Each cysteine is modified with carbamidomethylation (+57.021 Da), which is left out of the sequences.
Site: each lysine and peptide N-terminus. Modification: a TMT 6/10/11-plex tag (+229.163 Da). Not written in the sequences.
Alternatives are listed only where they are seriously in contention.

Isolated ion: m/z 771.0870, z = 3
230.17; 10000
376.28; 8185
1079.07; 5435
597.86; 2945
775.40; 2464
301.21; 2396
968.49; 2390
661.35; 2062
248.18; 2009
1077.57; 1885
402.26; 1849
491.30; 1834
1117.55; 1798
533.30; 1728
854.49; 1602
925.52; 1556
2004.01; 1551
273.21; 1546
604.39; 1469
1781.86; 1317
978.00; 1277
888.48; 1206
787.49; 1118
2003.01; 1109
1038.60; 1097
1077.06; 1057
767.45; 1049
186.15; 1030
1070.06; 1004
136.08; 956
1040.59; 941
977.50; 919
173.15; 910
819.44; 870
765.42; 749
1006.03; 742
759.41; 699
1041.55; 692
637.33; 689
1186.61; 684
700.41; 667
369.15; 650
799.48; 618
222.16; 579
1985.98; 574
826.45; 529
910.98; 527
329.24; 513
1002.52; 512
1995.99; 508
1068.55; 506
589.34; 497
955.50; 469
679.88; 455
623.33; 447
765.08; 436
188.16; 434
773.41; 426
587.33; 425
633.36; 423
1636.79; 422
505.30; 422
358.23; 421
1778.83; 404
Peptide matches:
- ATMQNLNDRLASYLDK, very high, 99%
PTMs: only the fixed ones | Chemical formula: C94[13C]8H169N25[15N]2O31S | Calculated mass: 2310.2408 Da | Precursor error: -0.7 ppm | Bond coverage: 15 of 15 | Protein match: Keratin, type I cytoskeletal 17 (KRT17, Q04695) | Position in protein: 86-101 | Observed mass: 2310.239 Da | Order taken from the database: none
Marked peaks:
136.08 immonium Y
230.17 cleaved tag
273.21 a1
301.21 b1
376.28 y1
402.26 b2
491.30 y2
505.30 a3
533.30 b3
589.34 y8-NH3²⁺
597.86 y8²⁺
604.39 y3
633.36 a4
637.33 b9²⁺
661.35 b4
765.08 parent-H2O³⁺
765.42 parent-NH3³⁺
767.45 y4
775.40 b5
854.49 y5
888.48 b6
910.98 b14²⁺
925.52 y6
955.50 y14²⁺
968.49 b15²⁺
1002.52 b7
1006.03 y15²⁺
1038.60 y7
1117.55 b8

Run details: Sample: Homo sapiens. The sample: material: lung tissue; clinical group: never-smoker lung adenocarcinoma without EGFR or ALK alteration; extract: tryptic peptides, high-pH reversed-phase fraction, global proteome; fraction: 9. The peptides come from proteins digested with trypsin. Fragmentation was carried out by HCD, with Q Exactive as the instrument.